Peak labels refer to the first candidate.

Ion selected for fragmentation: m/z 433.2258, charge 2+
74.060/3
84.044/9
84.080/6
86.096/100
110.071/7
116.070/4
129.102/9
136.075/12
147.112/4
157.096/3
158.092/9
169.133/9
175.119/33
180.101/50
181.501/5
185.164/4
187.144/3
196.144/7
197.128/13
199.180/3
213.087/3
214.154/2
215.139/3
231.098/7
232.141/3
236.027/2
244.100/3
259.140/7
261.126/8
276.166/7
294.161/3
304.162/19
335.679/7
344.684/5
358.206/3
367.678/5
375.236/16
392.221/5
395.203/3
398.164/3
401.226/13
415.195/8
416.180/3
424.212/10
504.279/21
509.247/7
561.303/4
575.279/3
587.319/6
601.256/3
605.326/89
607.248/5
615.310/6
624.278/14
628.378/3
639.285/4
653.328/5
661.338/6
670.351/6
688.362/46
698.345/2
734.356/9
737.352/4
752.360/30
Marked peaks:
ion	m/z
y1 +R	175.12
y2 +T	276.17
y3 +V	375.24
y4 +E	504.28
y5 +T	605.33
y6 +M[Oxidation]	752.36
b2 +IM[Oxidation]	261.13
y1-NH3	158.09
y2-NH3	259.14
y3-NH3	358.21
y5-H2O	587.32
y5-H2O²⁺	294.16
y6-CH4SO	688.36
y6-H2O	734.36
y6-H2O²⁺	367.68
b2-CH4SO	197.13
prec-CH4SO²⁺	401.23
TE-H2O internal	213.09
TE internal	231.10
T immonium	74.06
E-H2O immonium	84.04
L/I immonium	86.10
Putative peptide: IM[Oxidation]TEVTR - firm, 99%
PTMs: oxidation on M2 | Mass error: -0.5 ppm | Explained intensity: 62% | Backbone bonds with an ion: 6 of 6 | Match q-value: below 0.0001 | Source protein: ATP synthase subunit gamma, mitochondrial (TGME49_231910, A0A125YUH1) | Residues: 166-172 | Organism: Toxoplasma gondii | Precursor neutral mass: 864.437 Da | Residues whose order the peaks leave open: none

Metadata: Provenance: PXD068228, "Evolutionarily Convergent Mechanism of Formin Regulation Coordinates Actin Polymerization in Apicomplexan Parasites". Species sampled: Toxoplasma gondii ME49. Sample conditions: strain: ME49; extract: in-gel tryptic digest. Digested with trypsin. Instrument of acquisition: Orbitrap Eclipse.